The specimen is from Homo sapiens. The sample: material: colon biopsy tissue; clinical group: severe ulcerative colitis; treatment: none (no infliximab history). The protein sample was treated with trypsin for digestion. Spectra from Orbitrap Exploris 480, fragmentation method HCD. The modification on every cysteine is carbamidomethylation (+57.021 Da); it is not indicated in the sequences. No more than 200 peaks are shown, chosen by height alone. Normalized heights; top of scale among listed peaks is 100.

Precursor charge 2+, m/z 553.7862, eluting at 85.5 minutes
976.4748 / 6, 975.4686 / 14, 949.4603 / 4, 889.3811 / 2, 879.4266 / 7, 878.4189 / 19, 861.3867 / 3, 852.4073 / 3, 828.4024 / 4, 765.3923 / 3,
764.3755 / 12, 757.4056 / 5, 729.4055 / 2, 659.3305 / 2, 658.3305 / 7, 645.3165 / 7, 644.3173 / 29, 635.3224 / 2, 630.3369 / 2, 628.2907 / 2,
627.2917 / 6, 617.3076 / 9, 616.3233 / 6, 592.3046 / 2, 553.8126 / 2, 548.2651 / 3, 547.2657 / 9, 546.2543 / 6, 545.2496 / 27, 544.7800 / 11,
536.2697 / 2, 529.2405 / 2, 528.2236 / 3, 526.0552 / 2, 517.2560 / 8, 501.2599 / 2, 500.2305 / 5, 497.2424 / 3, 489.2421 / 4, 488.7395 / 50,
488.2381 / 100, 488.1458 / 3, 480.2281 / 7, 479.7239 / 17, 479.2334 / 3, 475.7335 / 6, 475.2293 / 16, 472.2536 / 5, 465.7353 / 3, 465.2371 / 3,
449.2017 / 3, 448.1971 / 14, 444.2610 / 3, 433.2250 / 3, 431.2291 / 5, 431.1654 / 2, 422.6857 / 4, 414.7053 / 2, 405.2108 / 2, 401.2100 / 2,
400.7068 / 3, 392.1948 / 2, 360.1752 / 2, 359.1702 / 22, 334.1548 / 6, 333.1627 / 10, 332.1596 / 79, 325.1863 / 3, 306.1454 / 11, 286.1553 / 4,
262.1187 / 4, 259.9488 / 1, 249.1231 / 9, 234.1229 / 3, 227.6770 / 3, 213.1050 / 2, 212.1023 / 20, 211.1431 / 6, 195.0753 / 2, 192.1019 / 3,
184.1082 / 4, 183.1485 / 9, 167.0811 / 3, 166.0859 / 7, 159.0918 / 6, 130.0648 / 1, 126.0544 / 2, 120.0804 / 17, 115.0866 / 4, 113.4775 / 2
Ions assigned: y1 +F = 166.0859; y5 = 635.3224; b3 +VQM = 359.1702; b4 +L = 472.2536; b6 +RE = 757.4056; y3-H2O = 332.1596; y5-H2O = 617.3076; a4 = 444.2610; a6 = 729.4055; parent-H2O++ = 544.7800; imm. F = 120.0804; y3-H2O isotope = 333.1627; b3 isotope = 360.1752
Peptide: VQMLRESPF
Assignment confidence: 80%